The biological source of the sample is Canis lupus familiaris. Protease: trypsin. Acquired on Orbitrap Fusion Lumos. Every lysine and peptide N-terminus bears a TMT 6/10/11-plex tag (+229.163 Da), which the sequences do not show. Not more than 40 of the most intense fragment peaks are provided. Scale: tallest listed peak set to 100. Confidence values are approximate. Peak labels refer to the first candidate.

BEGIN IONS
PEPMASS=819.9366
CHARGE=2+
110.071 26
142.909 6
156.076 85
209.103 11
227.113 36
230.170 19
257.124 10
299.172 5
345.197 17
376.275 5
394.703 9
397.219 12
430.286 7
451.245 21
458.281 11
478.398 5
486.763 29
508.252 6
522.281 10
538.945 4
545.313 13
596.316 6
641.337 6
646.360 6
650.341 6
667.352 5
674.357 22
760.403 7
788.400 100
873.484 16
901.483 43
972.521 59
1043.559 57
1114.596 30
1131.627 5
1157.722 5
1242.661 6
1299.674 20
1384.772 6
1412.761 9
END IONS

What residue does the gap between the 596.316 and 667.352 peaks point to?
The residue matching the gap of 71.036 is alanine (A), residue mass 71.037.

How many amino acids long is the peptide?
It contains 14 residues.

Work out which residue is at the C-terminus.
H, that is, histidine.

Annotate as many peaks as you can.
ion	m/z
imm(H)	110.071
y1	156.076
y2-H2O	209.103
y2	227.113
cleaved tag	230.170
int(AQG)	257.124
int(NLA)	299.172
b1	345.197
y4	397.219
a2	430.286
b2	458.281
y5-NH3	508.252
b3	545.313
y6	596.316
a4	646.360
y7	667.352
b4	674.357
a5	760.403
b5	788.400
a6	873.484
b6	901.483
b7	972.521
b8	1043.559
b9	1114.596
b10	1242.661
b11	1299.674
a12	1384.772
b12	1412.761

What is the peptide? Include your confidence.
DLSENLAAAQGLAH, probability 99%